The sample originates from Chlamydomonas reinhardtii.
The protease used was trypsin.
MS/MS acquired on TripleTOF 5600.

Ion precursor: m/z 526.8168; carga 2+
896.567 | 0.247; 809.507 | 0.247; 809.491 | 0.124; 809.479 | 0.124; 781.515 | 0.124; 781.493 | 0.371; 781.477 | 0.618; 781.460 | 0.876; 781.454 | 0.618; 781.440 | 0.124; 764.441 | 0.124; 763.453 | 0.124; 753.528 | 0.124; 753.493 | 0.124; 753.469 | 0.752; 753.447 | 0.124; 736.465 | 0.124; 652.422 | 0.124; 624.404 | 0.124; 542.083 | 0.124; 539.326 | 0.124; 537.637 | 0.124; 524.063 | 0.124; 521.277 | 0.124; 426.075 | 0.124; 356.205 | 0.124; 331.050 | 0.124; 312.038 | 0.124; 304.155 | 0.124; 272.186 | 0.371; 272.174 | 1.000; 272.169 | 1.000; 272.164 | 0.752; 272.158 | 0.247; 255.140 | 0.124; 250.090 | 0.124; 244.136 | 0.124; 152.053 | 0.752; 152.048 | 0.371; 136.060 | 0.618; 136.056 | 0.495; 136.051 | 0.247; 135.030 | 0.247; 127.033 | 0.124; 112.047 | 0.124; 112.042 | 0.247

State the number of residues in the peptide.
9 residues in total.

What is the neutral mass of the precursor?
It comes to 1051.619 Da, via (m/z − 1.00728) × 2.

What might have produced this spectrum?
{"RSPVVIEPR": "highly likely, 95%"}

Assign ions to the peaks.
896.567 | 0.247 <none>; 809.507 | 0.247 <none>; 809.491 | 0.124 <y_7>; 809.479 | 0.124 <none>; 781.515 | 0.124 <none>; 781.493 | 0.371 <none>; 781.477 | 0.618 <none>; 781.460 | 0.876 <none>; 781.454 | 0.618 <b_7>; 781.440 | 0.124 <none>; 764.441 | 0.124 <b_7-NH3>; 763.453 | 0.124 <b_7-H2O>; 753.528 | 0.124 <none>; 753.493 | 0.124 <none>; 753.469 | 0.752 <none>; 753.447 | 0.124 <none>; 736.465 | 0.124 <none>; 652.422 | 0.124 <b_6>; 624.404 | 0.124 <none>; 542.083 | 0.124 <none>; 539.326 | 0.124 <b_5>; 537.637 | 0.124 <none>; 524.063 | 0.124 <none>; 521.277 | 0.124 <none>; 426.075 | 0.124 <none>; 356.205 | 0.124 <none>; 331.050 | 0.124 <none>; 312.038 | 0.124 <none>; 304.155 | 0.124 <none>; 272.186 | 0.371 <none>; 272.174 | 1.000 <y_2>; 272.169 | 1.000 <none>; 272.164 | 0.752 <none>; 272.158 | 0.247 <none>; 255.140 | 0.124 <none>; 250.090 | 0.124 <none>; 244.136 | 0.124 <b_2>; 152.053 | 0.752 <none>; 152.048 | 0.371 <none>; 136.060 | 0.618 <none>; 136.056 | 0.495 <none>; 136.051 | 0.247 <none>; 135.030 | 0.247 <none>; 127.033 | 0.124 <none>; 112.047 | 0.124 <none>; 112.042 | 0.247 <none>

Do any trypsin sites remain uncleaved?
The enzyme failed to cut after R1, giving a count of 1.

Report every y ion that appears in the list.
y2 and y7.

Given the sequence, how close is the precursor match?
Theoretical m/z = 526.8142, thus error = +5.0 ppm.